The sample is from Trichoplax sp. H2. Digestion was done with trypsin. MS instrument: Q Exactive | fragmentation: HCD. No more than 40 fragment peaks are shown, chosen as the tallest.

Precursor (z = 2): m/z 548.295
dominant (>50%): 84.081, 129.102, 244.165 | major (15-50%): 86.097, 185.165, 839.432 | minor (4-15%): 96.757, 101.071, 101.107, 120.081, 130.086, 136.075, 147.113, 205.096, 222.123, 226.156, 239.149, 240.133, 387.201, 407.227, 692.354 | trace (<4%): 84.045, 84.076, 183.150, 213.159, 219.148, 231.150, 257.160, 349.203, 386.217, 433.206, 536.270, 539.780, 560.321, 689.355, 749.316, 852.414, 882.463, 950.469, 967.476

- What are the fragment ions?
  y1 147.113
y2 244.165
y3 407.227
y4 536.270
y6 692.354
y7 839.432
y8 967.476
b2 257.160
b5 560.321
b6 689.355
b7 852.414
y1-18 129.102
y1-17 130.086
y2-18 226.156
y8-17 950.469
b2-18 239.149
b2-17 240.133
b3-18 386.217
b3-17 387.201
b4-18^2 222.123
a1 101.107
p-17^2 539.780
int(FG) 205.096
int(FGVE) 433.206
E-18 immonium 84.045
K-17 immonium 84.081
Q immonium 101.071
F immonium 120.081
Y immonium 136.075

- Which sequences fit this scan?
  1. KQFGVEYPK (99%)